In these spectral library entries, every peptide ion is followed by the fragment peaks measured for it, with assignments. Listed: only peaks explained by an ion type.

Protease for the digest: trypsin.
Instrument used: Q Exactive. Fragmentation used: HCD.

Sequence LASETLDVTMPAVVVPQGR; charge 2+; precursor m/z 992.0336
175.119 : 0.060 "y_1", 185.128 : 0.033 "b_2", 215.138 : 0.029 "int TL",
217.082 : 0.059 "int SE", 232.140 : 0.037 "y_2", 300.119 : 0.047 "int SET-18",
318.128 : 0.040 "int SET", 330.166 : 0.048 "int TLD", 367.235 : 0.029 "int PAVV",
383.191 : 0.046 "b_4-18", 440.224 : 0.049 "y_4-17", 457.251 : 0.712 "y_4",
484.239 : 0.086 "b_5-18", 502.251 : 0.060 "b_5", 556.319 : 0.217 "y_5",
615.339 : 0.028 "b_6", 655.388 : 0.126 "y_6", 712.349 : 0.040 "b_7-18",
730.360 : 0.089 "b_7", 811.418 : 0.055 "b_8-18", 825.490 : 0.027 "y_8",
829.426 : 0.050 "b_8", 912.465 : 0.078 "b_9-18", 922.545 : 1.000 "y_9",
1043.510 : 0.039 "b_10-18", 1053.587 : 0.236 "y_10", 1154.634 : 0.544 "y_11",
1253.702 : 0.145 "y_12", 1368.728 : 0.225 "y_13", 1369.731 : 0.236 "y_13 iso1",
1481.808 : 0.075 "y_14", 1482.816 : 0.082 "y_14 iso1", 1582.872 : 0.040 "y_15"
Confidence: near certain, 99%

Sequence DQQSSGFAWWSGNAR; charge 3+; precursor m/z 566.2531
120.081 : 0.398 "immonium F", 158.093 : 0.047 "y_1-17", 159.092 : 1.000 "immonium W",
175.119 : 0.250 "y_1", 244.092 : 0.137 "b_2", 337.155 : 0.053 "y_6-17(2+)",
417.220 : 0.218 "y_4", 487.225 : 0.044 "y_5-17", 504.253 : 0.574 "y_5",
690.331 : 0.356 "y_6", 876.412 : 0.103 "y_7", 947.452 : 0.046 "y_8"
Confidence: near certain, 99%

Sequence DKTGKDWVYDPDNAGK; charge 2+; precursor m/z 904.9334
129.102 : 0.679 "y_1-18", 130.086 : 0.098 "y_1-17", 147.112 : 0.159 "y_1",
186.123 : 0.057 "y_2-18", 204.135 : 0.320 "y_2", 226.118 : 0.216 "b_2-18",
244.128 : 0.236 "b_2", 275.171 : 0.259 "y_3", 287.170 : 0.071 "int KTG",
327.130 : 0.148 "int PDN", 327.166 : 0.086 "b_3-18", 345.176 : 0.183 "b_3",
384.188 : 0.045 "b_4-18", 389.213 : 0.503 "y_4", 398.164 : 0.058 "int PDNA",
402.197 : 0.186 "b_4", 487.223 : 0.046 "y_5-17", 504.239 : 0.050 "y_5",
530.291 : 0.334 "b_5", 584.268 : 0.162 "y_6-17", 601.294 : 1.000 "y_6",
627.308 : 0.257 "b_6-18", 645.319 : 0.168 "b_6", 783.375 : 0.158 "y_14(2+)",
831.395 : 0.191 "b_7", 847.414 : 0.296 "y_15(2+)", 895.928 : 0.376 "prec-18(2+)",
930.464 : 0.240 "b_8", 1093.536 : 0.181 "b_9", 1208.569 : 0.360 "b_10",
1420.652 : 0.167 "b_12", 1464.682 : 0.085 "y_13"
Confidence: very likely, 90%

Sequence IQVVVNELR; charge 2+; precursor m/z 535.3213
84.045 : 0.091 "immonium E-18", 86.097 : 1.000 "immonium L/I", 87.056 : 0.037 "immonium N",
101.071 : 0.031 "immonium Q", 102.055 : 0.045 "immonium E", 158.092 : 0.017 "y_1-17",
175.119 : 0.179 "y_1", 199.144 : 0.017 "int VV", 225.123 : 0.137 "b_2-17",
242.150 : 0.413 "b_2", 288.202 : 0.098 "y_2", 341.217 : 0.071 "b_3",
469.775 : 0.017 "y_8-18(2+)", 531.286 : 0.058 "y_4", 630.358 : 0.132 "y_5",
729.426 : 0.180 "y_6", 828.494 : 0.308 "y_7"
Confidence: near certain, 99%

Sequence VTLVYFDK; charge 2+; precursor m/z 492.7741
72.081 : 0.896 "immonium V", 74.061 : 0.072 "immonium T", 84.081 : 0.133 "immonium K-17",
86.097 : 1.000 "immonium L/I", 88.040 : 0.018 "immonium D", 120.081 : 0.376 "immonium F",
129.102 : 0.193 "y_1-18", 130.086 : 0.045 "y_1-17", 136.076 : 0.156 "immonium Y",
147.112 : 0.097 "y_1", 173.128 : 0.239 "a_2", 183.113 : 0.079 "b_2-18",
185.164 : 0.151 "int LV-28", 187.144 : 0.060 "int TL-28", 201.123 : 0.147 "b_2",
213.159 : 0.073 "int LV", 215.138 : 0.075 "int TL", 262.139 : 0.103 "y_2",
296.197 : 0.081 "b_3-18", 314.207 : 0.016 "b_3", 376.224 : 0.017 "int LVY",
409.208 : 0.103 "y_3", 426.165 : 0.035 "int YFD", 572.272 : 0.147 "y_4",
671.338 : 0.057 "y_5", 784.426 : 0.085 "y_6"
Confidence: near certain, 99%